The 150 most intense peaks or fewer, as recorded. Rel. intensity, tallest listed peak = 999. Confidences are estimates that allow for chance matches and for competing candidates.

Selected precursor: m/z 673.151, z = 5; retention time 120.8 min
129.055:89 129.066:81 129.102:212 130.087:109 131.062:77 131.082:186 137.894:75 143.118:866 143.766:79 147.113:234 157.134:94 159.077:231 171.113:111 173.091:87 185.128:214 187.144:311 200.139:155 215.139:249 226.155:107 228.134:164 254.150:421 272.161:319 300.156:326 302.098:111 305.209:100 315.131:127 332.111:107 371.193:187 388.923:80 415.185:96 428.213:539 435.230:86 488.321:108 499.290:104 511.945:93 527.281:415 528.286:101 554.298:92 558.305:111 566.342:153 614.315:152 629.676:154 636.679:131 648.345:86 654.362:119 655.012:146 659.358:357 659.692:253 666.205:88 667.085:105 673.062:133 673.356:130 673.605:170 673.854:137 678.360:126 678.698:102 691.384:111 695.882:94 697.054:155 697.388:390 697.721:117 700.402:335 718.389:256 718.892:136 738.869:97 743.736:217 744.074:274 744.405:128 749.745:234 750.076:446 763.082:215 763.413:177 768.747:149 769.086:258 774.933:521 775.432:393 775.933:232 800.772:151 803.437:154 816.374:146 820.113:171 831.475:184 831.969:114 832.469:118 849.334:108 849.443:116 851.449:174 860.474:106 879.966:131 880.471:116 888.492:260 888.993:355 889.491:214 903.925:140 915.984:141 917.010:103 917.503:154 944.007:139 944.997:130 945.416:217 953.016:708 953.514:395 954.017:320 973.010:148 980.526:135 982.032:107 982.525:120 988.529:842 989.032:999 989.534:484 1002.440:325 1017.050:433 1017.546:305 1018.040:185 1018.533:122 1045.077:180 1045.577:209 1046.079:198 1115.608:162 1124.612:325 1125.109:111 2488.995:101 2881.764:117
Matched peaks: y1-H2O 129.102, y1-NH3 130.087, int GT-CO 131.082, a1 143.118, y1 147.113, int LA-CO 157.134, int GT 159.077, b1 171.113, int LA 185.128, int TL-CO 187.144, int QV-CO 200.139, int TL 215.139, int QV 228.134, a2 272.161, b2 300.156, int DEG 302.098, int AEN 315.131, int SDE 332.111, int DEGI 415.185, b3 428.213, y4 488.321, a4 499.290, b4 527.281, b4 isotope 528.286, int PDVNK 554.298, b5 614.315, y17+++ 659.358, y17+++ isotope 659.692, y18+++ 697.054, y6 700.402, y12++ 718.389, y12++ isotope 718.892, y20+++ 749.745, y20+++ isotope 750.076, y13++ 774.933, y13++ isotope 775.432, y13++ 2nd isotope 775.933, b7 816.374, y14++ 831.475, y15++ 888.492, y15++ isotope 888.993, y15++ 2nd isotope 889.491, y16-H2O++ 944.007, b8 945.416, y16++ 953.016, y16++ isotope 953.514, y16++ 2nd isotope 954.017, y17++ 988.529, y17++ isotope 989.032, y17++ 2nd isotope 989.534, b9 1002.440, y18++ 1045.077, y18++ isotope 1045.577, y18++ 2nd isotope 1046.079, y20-NH3++ 1115.608
Ranking: {"(+57.02)-LEQVSSDEGIGTLAENLLEALREHPDVNKK": "90%"}
Calculated monoisotopic mass: 3360.7161 Da
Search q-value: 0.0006
Observed mass: 3360.719 Da

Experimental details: Enzyme: trypsin. Mass spectrometer Orbitrap Exploris 480, fragmentation HCD.